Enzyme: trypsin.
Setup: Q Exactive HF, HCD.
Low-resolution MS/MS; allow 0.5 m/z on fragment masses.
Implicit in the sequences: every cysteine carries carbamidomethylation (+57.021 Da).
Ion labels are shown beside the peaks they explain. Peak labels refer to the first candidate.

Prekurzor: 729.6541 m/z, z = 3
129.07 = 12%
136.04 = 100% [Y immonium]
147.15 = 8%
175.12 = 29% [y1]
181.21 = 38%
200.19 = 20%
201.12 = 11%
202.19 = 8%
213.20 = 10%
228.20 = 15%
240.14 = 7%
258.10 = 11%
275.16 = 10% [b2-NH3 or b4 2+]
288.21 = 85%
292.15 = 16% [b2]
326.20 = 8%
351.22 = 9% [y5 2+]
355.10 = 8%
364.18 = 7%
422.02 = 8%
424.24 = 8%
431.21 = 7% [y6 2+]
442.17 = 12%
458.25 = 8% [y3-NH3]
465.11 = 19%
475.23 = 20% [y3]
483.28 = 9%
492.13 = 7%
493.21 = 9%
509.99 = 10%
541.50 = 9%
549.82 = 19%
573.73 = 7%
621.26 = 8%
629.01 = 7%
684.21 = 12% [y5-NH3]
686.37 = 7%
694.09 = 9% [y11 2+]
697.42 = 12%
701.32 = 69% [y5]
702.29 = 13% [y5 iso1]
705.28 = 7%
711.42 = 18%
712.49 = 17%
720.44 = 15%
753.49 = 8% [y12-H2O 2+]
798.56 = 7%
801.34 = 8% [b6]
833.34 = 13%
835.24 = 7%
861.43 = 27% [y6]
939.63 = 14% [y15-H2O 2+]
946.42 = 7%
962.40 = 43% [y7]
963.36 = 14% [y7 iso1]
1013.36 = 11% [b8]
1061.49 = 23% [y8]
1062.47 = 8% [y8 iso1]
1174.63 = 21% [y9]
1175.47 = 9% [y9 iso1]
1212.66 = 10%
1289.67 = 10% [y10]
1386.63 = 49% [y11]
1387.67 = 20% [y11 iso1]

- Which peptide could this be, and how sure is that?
  YQQEDHPDIVTCPEHYR [99%]

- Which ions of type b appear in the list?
  b2, b6 and b8.

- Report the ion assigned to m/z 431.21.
  m/z 431.21 corresponds to y6 2+, i.e. the last 6 residues (CPEHYR), charge 2+.